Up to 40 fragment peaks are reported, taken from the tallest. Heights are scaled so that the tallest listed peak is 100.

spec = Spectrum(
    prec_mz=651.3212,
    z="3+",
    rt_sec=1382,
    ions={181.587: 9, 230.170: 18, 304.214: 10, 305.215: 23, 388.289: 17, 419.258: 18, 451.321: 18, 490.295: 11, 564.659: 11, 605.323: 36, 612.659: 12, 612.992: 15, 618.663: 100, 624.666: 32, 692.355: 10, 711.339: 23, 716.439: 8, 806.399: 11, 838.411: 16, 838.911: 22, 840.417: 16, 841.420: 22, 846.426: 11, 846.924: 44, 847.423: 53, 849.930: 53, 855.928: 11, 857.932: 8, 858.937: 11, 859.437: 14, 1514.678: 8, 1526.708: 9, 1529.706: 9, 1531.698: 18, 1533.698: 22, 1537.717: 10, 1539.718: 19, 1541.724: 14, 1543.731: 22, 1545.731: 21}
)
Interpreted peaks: {"304.214": "y(2)++", "305.215": "cleaved tag", "419.258": "b(1)", "451.321": "y(1)", "490.295": "b(2)", "605.323": "b(3)", "618.663": "prec-H3PO4+++", "692.355": "b(4)", "806.399": "b(5)", "1533.698": "y(11)"}
Putative peptide: [TMTpro]-NADSNNSNGS[Phospho]RK[TMTpro]
Assignment confidence: highly likely, 85%
Lower-ranked matches: [TMTpro]-NADSNNS[Phospho]NGSRK[TMTpro] (less likely, 15%)
Too few site-determining ions to place the modification firmly.
Elemental formula: C62[13C]14H129N22[15N]4O31P
Precursor error: +0.6 ppm
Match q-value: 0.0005
Taxon: Plasmodium falciparum
Observed mass: 1950.942 Da
Order taken from the database: N6-S10

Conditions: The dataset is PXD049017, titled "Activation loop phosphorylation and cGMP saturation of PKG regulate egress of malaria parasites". Biological source: Plasmodium falciparum 3D7. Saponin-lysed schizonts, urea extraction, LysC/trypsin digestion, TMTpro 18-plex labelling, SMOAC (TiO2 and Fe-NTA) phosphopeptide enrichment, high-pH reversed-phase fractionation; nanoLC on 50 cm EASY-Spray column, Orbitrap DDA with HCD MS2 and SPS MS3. The sample: strain: 3D7; material: schizonts; treatment: compound 2 for 2 h then washout for 15 min; extract: phosphopeptides (SMOAC TiO2 and Fe-NTA), high pH reversed-phase fraction; tmt mix: PKG-GFP control, pkg T695A and pkg T695E lines (rapamycin treated), 3 biological x 2 technical replicates; fraction: 4. Digested with trypsin. Acquisition: HCD on Orbitrap Eclipse.